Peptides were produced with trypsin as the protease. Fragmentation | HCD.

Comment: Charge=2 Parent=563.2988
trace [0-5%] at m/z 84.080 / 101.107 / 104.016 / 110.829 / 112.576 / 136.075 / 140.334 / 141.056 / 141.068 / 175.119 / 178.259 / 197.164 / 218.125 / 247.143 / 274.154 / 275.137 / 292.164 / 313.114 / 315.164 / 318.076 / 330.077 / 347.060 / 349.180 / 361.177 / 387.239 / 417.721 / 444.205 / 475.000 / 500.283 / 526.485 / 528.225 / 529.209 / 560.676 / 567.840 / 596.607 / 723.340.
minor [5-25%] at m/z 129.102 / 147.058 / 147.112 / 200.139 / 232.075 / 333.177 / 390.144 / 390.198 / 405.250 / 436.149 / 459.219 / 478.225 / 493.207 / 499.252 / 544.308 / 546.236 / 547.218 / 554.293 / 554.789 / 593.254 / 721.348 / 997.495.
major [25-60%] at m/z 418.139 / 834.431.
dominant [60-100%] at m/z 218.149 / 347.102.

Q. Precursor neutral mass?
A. Result 1124.583 Da; calc: (m/z − 1.00728) × 2.

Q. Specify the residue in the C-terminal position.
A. Arginine (R).

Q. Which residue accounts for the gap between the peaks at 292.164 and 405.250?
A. The interval measures 113.086 and matches leucine or isoleucine (L/I), residue mass 113.084.

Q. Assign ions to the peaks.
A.
84.08	imm(K-NH3)
101.11	a1
136.08	imm(Y)
175.12	y1
274.15	b2-H2O
275.14	b2-NH3
292.16	b2
349.18	y3
361.18	y6²⁺
387.24	b3-H2O
405.25	b3
417.72	y7²⁺
478.23	y4
499.25	y8²⁺
554.29	prec-H2O²⁺
554.79	prec-NH3²⁺
593.25	y5
721.35	y6
834.43	y7
997.50	y8

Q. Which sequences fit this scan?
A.
- KYIKDESSR | almost certain

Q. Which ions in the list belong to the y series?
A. y1, y3, y4, y5, y6, y7 and y8.